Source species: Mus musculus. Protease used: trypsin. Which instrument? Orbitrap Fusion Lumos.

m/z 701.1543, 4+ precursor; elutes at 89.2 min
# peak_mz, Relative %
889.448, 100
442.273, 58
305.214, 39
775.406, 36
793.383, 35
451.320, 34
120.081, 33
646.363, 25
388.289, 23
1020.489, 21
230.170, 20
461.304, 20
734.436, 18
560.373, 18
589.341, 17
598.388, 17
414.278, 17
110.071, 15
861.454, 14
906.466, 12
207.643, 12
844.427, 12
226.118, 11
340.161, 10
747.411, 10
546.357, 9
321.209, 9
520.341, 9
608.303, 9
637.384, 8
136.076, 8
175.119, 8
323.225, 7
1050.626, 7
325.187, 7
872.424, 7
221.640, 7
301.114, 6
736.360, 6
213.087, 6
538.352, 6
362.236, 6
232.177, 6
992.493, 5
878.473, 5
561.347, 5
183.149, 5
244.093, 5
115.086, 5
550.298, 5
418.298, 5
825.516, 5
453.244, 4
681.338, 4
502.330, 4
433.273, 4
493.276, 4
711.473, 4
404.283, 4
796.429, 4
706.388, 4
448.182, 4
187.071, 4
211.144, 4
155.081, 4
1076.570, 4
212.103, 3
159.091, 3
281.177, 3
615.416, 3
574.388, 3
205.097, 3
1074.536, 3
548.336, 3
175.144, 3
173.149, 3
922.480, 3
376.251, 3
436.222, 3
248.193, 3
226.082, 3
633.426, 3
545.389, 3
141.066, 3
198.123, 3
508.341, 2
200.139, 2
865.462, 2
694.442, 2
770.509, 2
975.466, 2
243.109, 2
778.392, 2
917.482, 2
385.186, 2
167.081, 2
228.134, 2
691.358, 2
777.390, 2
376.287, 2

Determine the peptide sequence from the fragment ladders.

Precursor m/z = 701.1543, charge = 4+, neutral mass = 2800.588 Da.

y ladder, read from the C-terminal end, beginning with water plus a proton (19.018):
y1 451.320: +432.302 = K(+304.21)
y2 598.388: +147.068 = F
y3 711.473: +113.085 = L/I
y4 825.516: +114.043 = N
y6 1050.626: +225.110 = a gap that could be P + Q
Remainder from the last y ion to MH+: 1750.97 = an open gap

b ladder as read from the N-terminus, with a proton (1.007) as the base:
b1 442.273: +441.266 = H with the terminal +304.21
b2 589.341: +147.068 = F
b3 646.363: +57.022 = G
b4 775.406: +129.043 = E
b5 889.448: +114.042 = N
b6 1020.489: +131.041 = M

Between the cleavages of b 1020.489 and y 1050.626, by the precursor mass: 731.49 = an open gap

These singly charged ions give only part of the sequence: [TMTpro]-HFGENM(731.49 Da)(225.110 Da)NLFK[TMTpro]. Read L as L or I.

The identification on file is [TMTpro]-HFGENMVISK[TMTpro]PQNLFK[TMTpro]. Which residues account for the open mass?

Gap 731.49 -> VISK[TMTpro] (731.487)
Gap 225.110 -> PQ (225.111)
Total: 2800.588 Da calculated, 2800.588 Da from the precursor.

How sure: very strong
Peak annotations:
  110.071 H immonium
  120.081 F immonium
  187.071 GE internal
  198.123 PQ-28 internal
  200.139 NL-28 internal
  205.097 FG internal
  221.640 b1(2+)
  226.082 EN-18 internal
  226.118 PQ internal
  228.134 NL internal
  243.109 QN internal
  244.093 EN internal
  301.114 GEN internal
  305.214 intact tag
  340.161 PQN internal
  414.278 a1
  436.222 b5-18(2+)
  442.273 b1
  448.182 FGEN internal
  451.320 y1
  453.244 PQNL internal
  502.330 SK[TMTpro]-18 internal
  520.341 SK[TMTpro] internal
  561.347 a2
  589.341 b2
  598.388 y2
  615.416 ISK[TMTpro]-18 internal
  633.426 ISK[TMTpro] internal
  646.363 b3
  694.442 y3-17
  711.473 y3
  747.411 a4
  775.406 b4
  825.516 y4
  861.454 a5
  872.424 b5-17
  889.448 b5
  992.493 a6
  1020.489 b6
  1050.626 y6